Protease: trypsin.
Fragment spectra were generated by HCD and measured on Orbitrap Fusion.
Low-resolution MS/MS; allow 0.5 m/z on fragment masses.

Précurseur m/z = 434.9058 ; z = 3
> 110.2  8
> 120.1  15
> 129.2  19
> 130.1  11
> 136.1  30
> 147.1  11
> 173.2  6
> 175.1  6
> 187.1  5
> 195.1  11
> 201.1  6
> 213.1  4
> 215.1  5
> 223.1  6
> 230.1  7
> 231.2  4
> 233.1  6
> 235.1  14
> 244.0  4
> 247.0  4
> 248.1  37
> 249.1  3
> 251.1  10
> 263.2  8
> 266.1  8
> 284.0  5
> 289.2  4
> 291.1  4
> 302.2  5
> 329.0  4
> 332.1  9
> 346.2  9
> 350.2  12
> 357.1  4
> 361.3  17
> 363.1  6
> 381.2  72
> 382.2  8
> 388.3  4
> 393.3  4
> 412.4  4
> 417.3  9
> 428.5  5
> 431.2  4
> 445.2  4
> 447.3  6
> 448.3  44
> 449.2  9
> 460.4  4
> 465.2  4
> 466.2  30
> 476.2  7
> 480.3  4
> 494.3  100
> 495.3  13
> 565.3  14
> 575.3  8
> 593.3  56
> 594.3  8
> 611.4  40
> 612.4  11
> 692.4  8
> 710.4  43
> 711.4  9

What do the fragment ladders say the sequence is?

The uncharged mass of the precursor at m/z 434.9058 (3+) is 1301.696 Da.

y fragments, read from the C-terminus, starting with one water and one proton (19.018):
y1 147.1: +128.1 = K/Q
y2 248.1: +101.0 = T
y3 361.3: +113.2 = L/I
y4 448.3: +87.0 = S
y5 611.4: +163.1 = Y
y6 710.4: +99.0 = V
Delta mass, final y ion to intact peptide (MH+): 592.3 = residues not identified by this step

b series, read from the N-terminus, beginning at a proton (1.007):
b2 195.1: +194.1 = maybe G + H, or P + P; order not shown
b3 266.1: +71.0 = A
b4 381.2: +115.1 = D
b5 494.3: +113.1 = L/I
b6 593.3: +99.0 = V
b7 692.4: +99.1 = V

These steps get as far as [194.1]ADLVVYSLT(K/Q), leaving the gaps open. Any L could be I.

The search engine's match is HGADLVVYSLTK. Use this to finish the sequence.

194.1 Da is HG, whose residues add up to 194.080.
The peptide's calculated mass is 1301.698 Da.

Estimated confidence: near certain, 99%
Labelled peaks:
129.2  y1-H2O
136.1  immonium Y
147.1  y1
195.1  b2
230.1  y2-H2O
248.1  y2
266.1  b3
361.3  y3
363.1  b4-H2O
381.2  b4
382.2  b4 M+1
448.3  y4
449.2  y4 M+1
466.2  a5
476.2  b5-H2O
494.3  b5
495.3  b5 M+1
575.3  b6-H2O
593.3  b6
611.4  y5
612.4  y5 M+1
692.4  b7
710.4  y6
711.4  y6 M+1